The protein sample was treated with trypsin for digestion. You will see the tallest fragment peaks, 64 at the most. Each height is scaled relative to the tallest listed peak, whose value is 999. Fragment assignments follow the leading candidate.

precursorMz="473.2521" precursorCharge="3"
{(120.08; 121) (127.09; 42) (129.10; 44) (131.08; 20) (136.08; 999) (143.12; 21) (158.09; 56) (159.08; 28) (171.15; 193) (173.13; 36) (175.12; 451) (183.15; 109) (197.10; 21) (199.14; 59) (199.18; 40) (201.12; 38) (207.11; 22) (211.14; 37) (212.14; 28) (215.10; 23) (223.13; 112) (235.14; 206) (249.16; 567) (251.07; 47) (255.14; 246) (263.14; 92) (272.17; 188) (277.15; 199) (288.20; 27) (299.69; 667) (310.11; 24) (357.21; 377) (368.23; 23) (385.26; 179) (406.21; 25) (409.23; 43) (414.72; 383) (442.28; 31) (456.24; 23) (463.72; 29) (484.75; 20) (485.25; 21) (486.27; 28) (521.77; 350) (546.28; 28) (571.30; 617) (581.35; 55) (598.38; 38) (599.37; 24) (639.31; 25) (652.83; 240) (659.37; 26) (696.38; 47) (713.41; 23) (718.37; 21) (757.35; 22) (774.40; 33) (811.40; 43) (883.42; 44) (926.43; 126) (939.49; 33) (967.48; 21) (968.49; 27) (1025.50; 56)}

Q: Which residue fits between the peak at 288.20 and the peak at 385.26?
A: Delta = 97.06; match: proline (P) (residue mass 97.05).

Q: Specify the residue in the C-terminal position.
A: That is arginine (R).

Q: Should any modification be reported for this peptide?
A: Nope.

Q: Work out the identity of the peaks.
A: 175.12: y(1) +R, 288.20: y(2) +L, 385.26: y(3) +P, 598.38: y(5) +GR, 299.69: y(5)++, 713.41: y(6) +D, 357.21: y(6)++, 414.72: y(7)++ +D, 521.77: y(9)++ +VD, 571.30: y(10)++ +V, 652.83: y(11)++ +Y, 277.15: b(2) +IY, 158.09: y(1)-NH3, 368.23: y(3)-NH3, 581.35: y(5)-NH3, 696.38: y(6)-NH3, 811.40: y(7)-NH3, 406.21: y(7)-NH3++, 926.43: y(8)-NH3, 463.72: y(8)-NH3++, 1025.50: y(9)-NH3, 249.16: a(2), 171.15: internal-VV-CO, 183.15: internal-PL-CO, 199.14: internal-VV, 211.14: internal-PL, 215.10: internal-VD, 235.14: internal-YV-CO, 263.14: internal-YV, 136.08: Imm-Y

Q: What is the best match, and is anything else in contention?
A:
1) IYVVDDDGRPLR, 99%

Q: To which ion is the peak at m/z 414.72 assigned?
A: The annotation at m/z 414.72 is y(7)++, which stands for the last 7 residues (DDGRPLR), charge 2+.

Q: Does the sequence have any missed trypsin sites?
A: No site was missed.